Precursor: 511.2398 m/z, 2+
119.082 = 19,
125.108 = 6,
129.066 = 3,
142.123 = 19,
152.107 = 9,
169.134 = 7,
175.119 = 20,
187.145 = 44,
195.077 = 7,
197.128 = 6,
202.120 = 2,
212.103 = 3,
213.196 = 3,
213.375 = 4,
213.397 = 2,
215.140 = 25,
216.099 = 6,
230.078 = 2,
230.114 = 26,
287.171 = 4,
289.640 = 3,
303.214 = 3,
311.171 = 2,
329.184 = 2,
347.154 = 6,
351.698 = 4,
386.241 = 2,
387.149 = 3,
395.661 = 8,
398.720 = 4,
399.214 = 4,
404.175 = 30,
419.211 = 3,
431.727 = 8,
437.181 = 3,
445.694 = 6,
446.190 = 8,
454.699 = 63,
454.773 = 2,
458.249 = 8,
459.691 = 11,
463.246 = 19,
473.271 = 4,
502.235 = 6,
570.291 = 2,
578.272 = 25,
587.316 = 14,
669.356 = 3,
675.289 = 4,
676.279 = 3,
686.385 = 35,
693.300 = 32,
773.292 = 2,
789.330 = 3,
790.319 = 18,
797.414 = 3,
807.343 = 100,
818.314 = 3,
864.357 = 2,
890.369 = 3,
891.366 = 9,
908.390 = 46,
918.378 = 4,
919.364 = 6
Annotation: {"y1": 175.119, "y2": 303.214, "y3": 463.246, "y4": 578.272, "y4++": 289.640, "y5": 693.300, "y5++": 347.154, "y6": 807.343, "y6++": 404.175, "y7": 908.390, "y7++": 454.699, "b2": 215.140, "b3": 329.184, "y5-H2O": 675.289, "y5-NH3": 676.279, "y6-H2O": 789.330, "y6-NH3": 790.319, "y6-NH3++": 395.661, "y7-NH3": 891.366, "y7-H2O++": 445.694, "y7-NH3++": 446.190, "b2-H2O": 197.128, "b3-H2O": 311.171, "a2": 187.145, "precursor-H2O++": 502.235, "int. TN": 216.099, "int. ND": 230.078}
Peptide: LTNDDC(cam)KR
Chance of being right: 99%
PTMs: carbamidomethylation on C6; Precursor mass error: -0.8 ppm; Explained intensity: 67%; Cleavages seen: 7 of 7; Source protein: chymotrypsin (ctrb.1, Q7SX97); Measured neutral mass: 1020.465 Da; Residues the ladder does not order: none

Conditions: Organism of origin: Danio rerio. The sample: material: gastrointestinal tract. The peptides result from digestion with trypsin. Recorded with HCD fragmentation (instrument: Q Exactive HF).